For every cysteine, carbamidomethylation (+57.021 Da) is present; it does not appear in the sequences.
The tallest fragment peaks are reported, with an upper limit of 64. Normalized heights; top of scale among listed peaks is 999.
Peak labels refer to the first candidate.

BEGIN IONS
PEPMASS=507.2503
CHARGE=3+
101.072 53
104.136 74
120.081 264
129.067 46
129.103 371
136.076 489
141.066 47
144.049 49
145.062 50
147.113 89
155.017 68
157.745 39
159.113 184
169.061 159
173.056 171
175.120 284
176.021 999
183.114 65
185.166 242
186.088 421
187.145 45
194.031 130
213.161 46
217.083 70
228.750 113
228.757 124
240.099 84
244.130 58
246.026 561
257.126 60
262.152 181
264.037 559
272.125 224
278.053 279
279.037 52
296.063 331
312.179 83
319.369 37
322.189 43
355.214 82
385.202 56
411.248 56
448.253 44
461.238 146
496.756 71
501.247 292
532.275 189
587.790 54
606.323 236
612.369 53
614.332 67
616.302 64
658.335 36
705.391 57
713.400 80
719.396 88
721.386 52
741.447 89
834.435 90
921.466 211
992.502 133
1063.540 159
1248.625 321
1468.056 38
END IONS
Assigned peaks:
mz,ion
175.12,y1 +R
262.15,y2 +S
606.32,y5 +SKE
705.39,y6 +V
834.44,y7 +E
921.47,y8 +S
461.24,y8++
992.50,y9 +A
496.76,y9++
1063.54,y10 +A
532.28,y10++
1248.63,y12 +GQ
173.06,b2 +DG
272.13,b3 +V
587.79,y11-NH3++
616.30,y12-NH3++
145.06,a2
244.13,a3
501.25,prec-H2O+++
257.13,int(GQA)
101.07,immonium Q
Sequence: DGVGQAASEVSKESR
Certainty: 99%
Modifications: none; Elemental formula: C60H102N20O26; Calculated monoisotopic mass: 1518.7274 Da; Intensity explained: 31%; Bond coverage: 10 of 14; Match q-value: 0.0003; Observed mass: 1518.729 Da; Residues whose order the peaks leave open: D1-G2, G4-Q5, S11-E13

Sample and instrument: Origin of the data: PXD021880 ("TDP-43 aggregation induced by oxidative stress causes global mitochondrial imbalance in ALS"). The sample under study is from Mus musculus. Digest: trypsin. The data come from Q Exactive HF. Processing: isotope clusters collapsed and converted to charge 1; other peaks left as measured.